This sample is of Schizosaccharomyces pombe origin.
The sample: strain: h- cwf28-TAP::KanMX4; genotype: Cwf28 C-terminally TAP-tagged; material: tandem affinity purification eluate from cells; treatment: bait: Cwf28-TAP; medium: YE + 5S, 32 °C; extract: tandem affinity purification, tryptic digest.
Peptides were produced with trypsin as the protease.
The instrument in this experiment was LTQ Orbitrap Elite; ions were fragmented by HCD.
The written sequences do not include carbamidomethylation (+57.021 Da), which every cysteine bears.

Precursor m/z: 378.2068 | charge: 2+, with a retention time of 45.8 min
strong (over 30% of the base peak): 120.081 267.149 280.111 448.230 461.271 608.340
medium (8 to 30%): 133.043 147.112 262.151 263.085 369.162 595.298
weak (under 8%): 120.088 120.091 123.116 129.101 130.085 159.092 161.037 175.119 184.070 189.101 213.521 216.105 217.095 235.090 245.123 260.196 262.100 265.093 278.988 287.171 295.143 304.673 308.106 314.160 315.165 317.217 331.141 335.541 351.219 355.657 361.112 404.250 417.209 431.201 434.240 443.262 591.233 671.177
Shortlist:
* FFGSGLK | 99%
Elemental formula: C37H54N8O9 | Error: -3.1 ppm | Matched intensity: 56% | Measured neutral mass: 754.399 Da | Residues whose order the peaks leave open: none
Ions assigned: {"147.11": "y1", "260.20": "y2", "317.22": "y3", "404.25": "y4", "461.27": "y5", "608.34": "y6", "304.67": "y6^2", "295.14": "b2", "129.10": "y1-18", "130.09": "y1-17", "443.26": "y5-18", "267.15": "a2", "315.17": "int. GSGL", "120.08": "imm F"}